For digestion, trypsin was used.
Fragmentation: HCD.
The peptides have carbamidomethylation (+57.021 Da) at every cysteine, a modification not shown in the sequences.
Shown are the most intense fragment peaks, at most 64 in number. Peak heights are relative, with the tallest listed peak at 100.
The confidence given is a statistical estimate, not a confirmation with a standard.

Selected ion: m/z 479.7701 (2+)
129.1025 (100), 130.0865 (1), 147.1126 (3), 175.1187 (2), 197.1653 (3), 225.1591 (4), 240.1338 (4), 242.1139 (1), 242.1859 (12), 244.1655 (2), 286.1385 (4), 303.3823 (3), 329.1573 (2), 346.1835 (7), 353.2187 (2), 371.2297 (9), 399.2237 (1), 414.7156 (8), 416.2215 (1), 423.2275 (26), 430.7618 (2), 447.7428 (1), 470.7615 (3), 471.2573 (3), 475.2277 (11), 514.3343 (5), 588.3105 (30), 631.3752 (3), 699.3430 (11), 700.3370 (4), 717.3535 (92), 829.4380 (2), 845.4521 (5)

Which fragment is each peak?
175.1187 [y1 +R], 346.1835 [y3 +NG], 475.2277 [y4 +E], 588.3105 [y5 +L], 717.3535 [y6 +E], 845.4521 [y7 +K], 423.2275 [y7++], 242.1859 [b2 +LK], 371.2297 [b3 +E], 329.1573 [y3-NH3], 699.3430 [y6-H2O], 414.7156 [y7-NH3++], 225.1591 [b2-NH3], 353.2187 [b3-H2O], 470.7615 [precursor-H2O++], 471.2573 [precursor-NH3++]

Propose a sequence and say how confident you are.
1) LKELENGR	0.99

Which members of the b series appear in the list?
b2 and b3.